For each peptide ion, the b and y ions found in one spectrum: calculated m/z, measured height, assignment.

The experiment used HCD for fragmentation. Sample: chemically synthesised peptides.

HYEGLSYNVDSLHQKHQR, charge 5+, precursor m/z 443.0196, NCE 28
175.12,10% [y1];220.62,4% [y3++];278.49,3% [y6+++];301.13,37% [b2]
303.18,11% [y2];344.16,5% [b6++];345.19,6% [y8+++];348.70,2% [y5++]
383.54,8% [y9+++];416.56,10% [y10+++];417.23,37% [y6++];430.17,8% [b3]
440.24,22% [y3];454.57,5% [y11+++];473.77,8% [y7++];487.19,73% [b4]
508.93,3% [y12+++];517.29,47% [y8++];568.33,15% [y4];574.80,100% [y9++]
600.28,35% [b5];624.33,43% [y10++];681.36,63% [y11++];687.31,21% [b6]
696.39,19% [y5];762.89,2% [y12++];833.45,9% [y6];1148.59,2% [y9]

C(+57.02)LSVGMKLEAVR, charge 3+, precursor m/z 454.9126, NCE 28
175.12,7% [y1];274.12,10% [b2];274.19,1% [y2];294.18,2% [y5++]
345.22,8% [y3];358.23,7% [y6++];361.15,5% [b3];423.75,4% [y7++]
445.24,2% [b8++];452.26,35% [y8++];474.27,17% [y4];501.79,14% [y9++]
545.31,100% [y10++];587.35,22% [y5];601.85,15% [y11++];715.45,8% [y6]
846.49,1% [y7];903.51,9% [y8]

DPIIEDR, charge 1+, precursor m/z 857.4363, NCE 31
175.12,18% [y1];290.15,9% [y2];326.17,8% [b3];439.26,2% [b4]
568.30,3% [b5];645.36,1% [y5];742.41,100% [y6]

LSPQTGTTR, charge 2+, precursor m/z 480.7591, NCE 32
175.12,2% [y1];201.12,7% [b2];332.17,1% [y6++];377.21,1% [y3]
380.70,100% [y7++];424.22,6% [y8++];434.24,9% [y4];535.28,39% [y5]
663.34,19% [y6];760.39,33% [y7];847.43,4% [y8]